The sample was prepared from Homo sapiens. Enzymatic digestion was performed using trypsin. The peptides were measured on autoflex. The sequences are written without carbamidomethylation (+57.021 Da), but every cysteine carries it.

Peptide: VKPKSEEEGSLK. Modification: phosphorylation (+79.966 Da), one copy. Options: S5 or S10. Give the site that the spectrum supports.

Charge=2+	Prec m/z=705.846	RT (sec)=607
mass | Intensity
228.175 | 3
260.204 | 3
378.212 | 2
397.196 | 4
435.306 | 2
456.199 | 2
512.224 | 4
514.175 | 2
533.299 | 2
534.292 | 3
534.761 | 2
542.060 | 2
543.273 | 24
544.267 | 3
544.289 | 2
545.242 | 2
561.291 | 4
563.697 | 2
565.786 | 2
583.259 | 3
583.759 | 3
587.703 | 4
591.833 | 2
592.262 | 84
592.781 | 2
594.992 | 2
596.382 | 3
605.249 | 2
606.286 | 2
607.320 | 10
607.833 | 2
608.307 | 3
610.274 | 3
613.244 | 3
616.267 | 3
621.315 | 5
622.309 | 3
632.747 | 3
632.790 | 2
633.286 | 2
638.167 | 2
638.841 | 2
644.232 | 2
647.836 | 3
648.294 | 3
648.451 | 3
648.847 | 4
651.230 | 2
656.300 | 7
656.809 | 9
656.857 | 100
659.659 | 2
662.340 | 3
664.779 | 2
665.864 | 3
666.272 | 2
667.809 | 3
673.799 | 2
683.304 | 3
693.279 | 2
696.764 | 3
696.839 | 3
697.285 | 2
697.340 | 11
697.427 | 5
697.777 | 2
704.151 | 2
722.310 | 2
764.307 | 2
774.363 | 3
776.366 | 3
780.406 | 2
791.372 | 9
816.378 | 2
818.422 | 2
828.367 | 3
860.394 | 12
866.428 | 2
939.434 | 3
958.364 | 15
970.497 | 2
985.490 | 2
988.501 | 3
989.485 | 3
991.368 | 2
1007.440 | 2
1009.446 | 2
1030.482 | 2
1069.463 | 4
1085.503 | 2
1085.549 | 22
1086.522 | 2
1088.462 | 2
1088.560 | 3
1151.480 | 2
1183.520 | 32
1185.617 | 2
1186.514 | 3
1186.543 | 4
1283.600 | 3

The assignment to S5 agrees with y5+ at 533.299, y6+ at 662.340 and y7+ at 791.372, while the assignment to S10 does not. The site is S5: VKPKS(+79.97)EEEGSLK.

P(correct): 0.99
Labelled peaks: 533.30 = y5+; 662.34 = y6+; 791.37 = y7+; 958.36 = y8+; 1183.52 = y10+; 592.26 = y10++; 656.30 = y11++; 228.18 = b2+; 1007.44 = b8+; 1151.48 = b10+; 632.79 = b11++; 774.36 = y7-NH3+; 988.50 = y9-H3PO4+; 1069.46 = y9-NH3+; 1085.55 = y10-H3PO4+; 543.27 = y10-H3PO4++; 583.26 = y10-H2O++; 583.76 = y10-NH3++; 607.32 = y11-H3PO4++; 435.31 = b4-H2O+; 780.41 = b7-H3PO4+; 860.39 = b7-H2O+; 656.86 = precursor-H3PO4++; 696.84 = precursor-H2O++; 697.34 = precursor-NH3++; 651.23 = PKS(+79.97)EE internal; 633.29 = b11++ M+1